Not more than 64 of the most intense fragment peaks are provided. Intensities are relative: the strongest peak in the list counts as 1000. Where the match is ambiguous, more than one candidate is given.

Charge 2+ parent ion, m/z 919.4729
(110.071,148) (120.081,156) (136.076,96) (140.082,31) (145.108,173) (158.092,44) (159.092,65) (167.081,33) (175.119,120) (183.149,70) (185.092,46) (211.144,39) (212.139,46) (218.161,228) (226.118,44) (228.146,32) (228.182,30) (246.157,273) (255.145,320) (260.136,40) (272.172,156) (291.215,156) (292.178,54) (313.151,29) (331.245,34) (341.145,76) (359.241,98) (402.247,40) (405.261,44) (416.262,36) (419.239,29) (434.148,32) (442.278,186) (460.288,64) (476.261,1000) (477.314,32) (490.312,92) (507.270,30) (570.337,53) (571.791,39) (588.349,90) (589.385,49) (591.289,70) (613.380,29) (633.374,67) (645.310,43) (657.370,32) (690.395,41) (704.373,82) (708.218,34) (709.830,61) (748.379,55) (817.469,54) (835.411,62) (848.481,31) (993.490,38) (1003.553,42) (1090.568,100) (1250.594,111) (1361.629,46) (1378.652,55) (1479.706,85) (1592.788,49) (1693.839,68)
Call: [iTRAQ4plex]-TLTQC[Carbamidomethyl]SWLLDGFPR
How sure: confident, 99%
Mods: an iTRAQ 4-plex tag on the N-terminus and carbamidomethylation on C5
Elemental formula: C80[13C]3H128N21[15N]O23S
Theoretical neutral mass: 1836.9314 Da
Precursor error: -0.1 ppm
Explained intensity: 67%
Bond coverage: 12 of 13
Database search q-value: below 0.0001
Organism: Mus musculus
Marked peaks: y_1 (175.119), y_2 (272.172), y_3 (419.239), y_4 (476.261), y_5 (591.289), y_6 (704.373), y_9 (1090.568), y_10 (1250.594), y_11 (1378.652), y_12 (1479.706), y_13 (1592.788), b_1 (246.157), b_2 (359.241), b_3 (460.288), b_4 (588.349), b_5 (748.379), b_6 (835.411), y_1-NH3 (158.092), y_2-NH3 (255.145), y_11-NH3 (1361.629), b_3-H2O (442.278), b_4-H2O (570.337), a_1 (218.161), a_2 (331.245), internal C[Carbamidomethyl]SW (434.148), Imm-F (120.081), Imm-W (159.092), intact tag (145.108)

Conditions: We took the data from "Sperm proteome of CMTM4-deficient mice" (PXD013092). This one is from Mus musculus. The sample: material: sperm; itraq mix: Cmtm4 knockout and wild type. The proteins were cleaved with trypsin. What were the spectra measured on? Q Exactive.